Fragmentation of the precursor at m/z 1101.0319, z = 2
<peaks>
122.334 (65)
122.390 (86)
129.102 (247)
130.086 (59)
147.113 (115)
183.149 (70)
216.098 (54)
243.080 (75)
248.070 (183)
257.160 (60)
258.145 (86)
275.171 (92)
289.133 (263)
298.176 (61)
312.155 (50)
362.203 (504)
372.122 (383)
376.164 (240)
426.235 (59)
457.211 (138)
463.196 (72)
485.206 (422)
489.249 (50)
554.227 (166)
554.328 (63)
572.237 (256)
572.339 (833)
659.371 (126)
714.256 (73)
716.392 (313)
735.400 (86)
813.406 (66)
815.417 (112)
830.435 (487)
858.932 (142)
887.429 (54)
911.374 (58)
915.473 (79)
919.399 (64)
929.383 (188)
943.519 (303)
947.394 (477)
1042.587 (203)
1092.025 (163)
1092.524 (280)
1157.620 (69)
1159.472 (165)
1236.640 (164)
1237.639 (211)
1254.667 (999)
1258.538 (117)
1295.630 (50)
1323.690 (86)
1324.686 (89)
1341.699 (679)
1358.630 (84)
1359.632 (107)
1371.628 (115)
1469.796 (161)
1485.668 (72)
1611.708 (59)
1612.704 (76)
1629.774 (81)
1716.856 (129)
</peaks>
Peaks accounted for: 1254.667 -> y12; 572.339 -> y5; 1341.699 -> y13; 362.203 -> y3; 830.435 -> y8; 947.394 -> b8; 485.206 -> b4; 372.122 -> b3; 716.392 -> y7; 943.519 -> y9; 1092.524 -> prec-NH3++; 289.133 -> int(C(cam)K); 572.237 -> b5; 129.102 -> y1-H2O; 376.164 -> int(SC(cam)K); 1237.639 -> y12-NH3; 1042.587 -> y10; 929.383 -> b8-H2O; 248.070 -> int(SC(cam)); 554.227 -> b5-H2O; 1159.472 -> b10; 1092.025 -> prec-H2O++; 1469.796 -> y14; 858.932 -> y16++; 457.211 -> a4; 1716.856 -> y16; 659.371 -> y6; 1258.538 -> b11; 1371.628 -> b12; 147.113 -> y1; 815.417 -> y15++; 275.171 -> y2; 1324.686 -> y13-H2O 13C; 258.145 -> y2-NH3; 735.400 -> y14++; 1323.690 -> y13-H2O; 915.473 -> y17++; 1612.704 -> b15-NH3; 243.080 -> b2; 714.256 -> b6-H2O; 1485.668 -> b13; 463.196 -> int(SC(cam)KS); 1157.620 -> y11; 813.406 -> y8-NH3; 919.399 -> a8; 554.328 -> y5-H2O; 298.176 -> int(SPI); 257.160 -> y2-H2O; 130.086 -> y1-NH3; 1611.708 -> b15-H2O; 426.235 -> int(PISQ); 216.098 -> int(SQ); 489.249 -> int(ISC(cam)K); 312.155 -> int(PDV)
Best candidate: C(pyrocam)VEISC(cam)KSPDVINGSPISQK
How sure: 0.75
Observed mass: 2200.049 Da

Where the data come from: The sample was obtained from Homo sapiens. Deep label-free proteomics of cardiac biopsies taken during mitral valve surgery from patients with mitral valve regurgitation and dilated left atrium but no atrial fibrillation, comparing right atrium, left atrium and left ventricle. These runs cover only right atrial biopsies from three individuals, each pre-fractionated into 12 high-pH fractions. Experimental condition: material: right atrium biopsy; clinical group: mitral valve regurgitation; fraction: 2. Protease for the digest: trypsin. Instrument = Q Exactive; fragmentation = HCD.